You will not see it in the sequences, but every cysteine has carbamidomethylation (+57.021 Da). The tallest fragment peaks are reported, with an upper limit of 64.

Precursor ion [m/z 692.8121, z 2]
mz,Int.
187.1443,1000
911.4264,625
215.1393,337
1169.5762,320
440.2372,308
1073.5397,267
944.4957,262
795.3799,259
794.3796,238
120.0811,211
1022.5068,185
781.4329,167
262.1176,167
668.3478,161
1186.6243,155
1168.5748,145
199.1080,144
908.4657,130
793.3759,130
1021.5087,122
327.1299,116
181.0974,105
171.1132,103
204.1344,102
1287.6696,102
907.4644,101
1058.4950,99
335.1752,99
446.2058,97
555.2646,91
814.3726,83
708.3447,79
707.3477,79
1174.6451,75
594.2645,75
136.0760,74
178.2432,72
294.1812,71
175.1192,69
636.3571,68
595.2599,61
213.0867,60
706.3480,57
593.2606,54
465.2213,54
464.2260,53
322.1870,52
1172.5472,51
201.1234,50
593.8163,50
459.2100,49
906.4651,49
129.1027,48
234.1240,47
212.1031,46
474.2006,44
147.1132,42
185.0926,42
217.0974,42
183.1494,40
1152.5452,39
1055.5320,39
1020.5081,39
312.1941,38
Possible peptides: {"DPNFPSFEEFR": "high"}
Calculated mass: 1383.6095 Da
Mass error: +0.1 ppm
Share of listed intensity explained: 19%
Backbone bonds with an ion: 6 of 10
Neutral mass: 1383.610 Da
Order not shown by the fragments: D1-P2, S6-E9
Marked peaks: 120.0811 = imm. F, 175.1192 = y1, 185.0926 = a2, 213.0867 = b2, 322.1870 = y2, 327.1299 = b3, 446.2058 = a4, 474.2006 = b4, 814.3726 = y6, 911.4264 = y7, 1058.4950 = y8, 1172.5472 = y9
Another precursor seems to contribute: TLFNLSLEEMGK, charge 2, m/z 691.36; its peaks: 147.1132 = y1, 204.1344 = y2, 215.1393 = b2, 335.1752 = y3, 593.2606 = y5, 706.3480 = y6, 793.3759 = y7, 906.4651 = y8, 1020.5081 = y9

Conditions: Species of origin: Moorella thermoacetica ATCC 39073. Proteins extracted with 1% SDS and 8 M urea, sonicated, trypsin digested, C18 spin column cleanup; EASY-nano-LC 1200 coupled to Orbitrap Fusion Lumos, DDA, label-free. Conditions of this sample: strain: ATCC 39073. Protease for the digest: trypsin. Instrument and fragmentation method: Orbitrap Fusion Lumos, HCD.